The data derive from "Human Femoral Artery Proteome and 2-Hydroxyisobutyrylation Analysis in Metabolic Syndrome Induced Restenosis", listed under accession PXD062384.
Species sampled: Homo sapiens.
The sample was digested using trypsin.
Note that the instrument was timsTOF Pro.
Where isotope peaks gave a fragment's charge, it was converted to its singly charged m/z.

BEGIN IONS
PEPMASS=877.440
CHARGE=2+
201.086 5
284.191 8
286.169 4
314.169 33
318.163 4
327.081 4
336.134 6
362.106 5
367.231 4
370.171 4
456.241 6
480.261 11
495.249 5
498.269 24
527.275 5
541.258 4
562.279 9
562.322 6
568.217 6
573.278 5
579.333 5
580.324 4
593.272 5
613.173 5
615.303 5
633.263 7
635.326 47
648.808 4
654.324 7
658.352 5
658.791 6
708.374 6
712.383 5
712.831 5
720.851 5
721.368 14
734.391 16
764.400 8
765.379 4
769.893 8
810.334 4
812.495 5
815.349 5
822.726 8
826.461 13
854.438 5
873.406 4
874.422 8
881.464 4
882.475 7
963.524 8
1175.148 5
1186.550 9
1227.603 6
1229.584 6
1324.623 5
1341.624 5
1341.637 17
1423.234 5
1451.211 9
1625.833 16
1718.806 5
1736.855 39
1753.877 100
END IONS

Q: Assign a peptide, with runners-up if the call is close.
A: EAIVNSC[Carbamidomethyl]VFVHQTLH - 0.99

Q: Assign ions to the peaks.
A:
635.326 y_5
314.169 b_3
498.269 y_4
1341.637 y_11
734.391 y_6
480.261 y_4-18
562.279 y_9-17^2
963.524 y_8-17
1227.603 y_10
527.275 b_5
720.851 y_12^2
201.086 b_2
1324.623 y_11-17
873.406 b_8
881.464 y_7

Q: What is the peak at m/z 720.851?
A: m/z 720.851 is y_12^2: the last 12 residues (VNSCVFVHQTLH), charge 2+.

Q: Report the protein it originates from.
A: Cytoplasmic dynein 1 heavy chain 1 (DYNC1H1, Q14204), residues 3141 to 3155.

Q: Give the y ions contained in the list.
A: y4, y5, y6, y7, y10, y11 and y12.

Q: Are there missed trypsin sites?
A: No missed sites.